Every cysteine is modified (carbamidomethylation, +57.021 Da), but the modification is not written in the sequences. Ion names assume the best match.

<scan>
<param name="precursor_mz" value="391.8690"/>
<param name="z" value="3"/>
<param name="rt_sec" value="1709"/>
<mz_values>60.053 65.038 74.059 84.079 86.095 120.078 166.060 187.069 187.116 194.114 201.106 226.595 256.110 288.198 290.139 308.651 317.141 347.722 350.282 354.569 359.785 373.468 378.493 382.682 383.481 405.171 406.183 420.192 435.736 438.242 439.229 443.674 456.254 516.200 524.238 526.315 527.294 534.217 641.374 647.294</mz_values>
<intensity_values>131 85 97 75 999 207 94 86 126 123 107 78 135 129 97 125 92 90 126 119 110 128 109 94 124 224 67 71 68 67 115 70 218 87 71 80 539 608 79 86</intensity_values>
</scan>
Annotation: y2 +RD (290.139) | y3 +D (405.171) | y4 +E (534.217) | y5 +L (647.294) | b4 (456.254) | b5 +A (527.294) | y4-H2O (516.200) | b4-H2O (438.242) | b4-NH3 (439.229) | internal AD (187.069) | immonium L/I (86.095)
Candidate: RIADALEDRD 90%
Modified residues: none
Formula: C47H80N16O19
Calculated monoisotopic mass: 1172.5786 Da
Precursor mass error: +5.6 ppm
Bond coverage: 5 of 9
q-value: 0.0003
Taxon: Haloferax mediterranei
Observed mass: 1172.585 Da
Order not shown by the fragments: R1-D4, R9-D10

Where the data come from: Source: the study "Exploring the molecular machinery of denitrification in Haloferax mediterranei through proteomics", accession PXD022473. Sample origin: Haloferax mediterranei ATCC 33500. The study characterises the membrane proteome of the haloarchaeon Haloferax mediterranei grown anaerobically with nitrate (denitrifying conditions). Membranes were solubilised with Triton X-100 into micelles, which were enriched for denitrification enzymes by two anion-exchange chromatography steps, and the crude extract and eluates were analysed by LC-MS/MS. Experimental condition: strain: R-4 (ATCC 33500); material: membrane fraction (detergent micelles); genotype: wild type; treatment: anaerobic with 50 mM nitrate (denitrifying); time: 6 days anaerobic incubation; medium: 20% salt water with 0.5% yeast extract; extract: Triton X-100 solubilised membrane proteins; method: reversed-phase peptide LC, positive ESI QTOF, Auto MS/MS. The peptides result from digestion with trypsin. Fragmentation type: CID.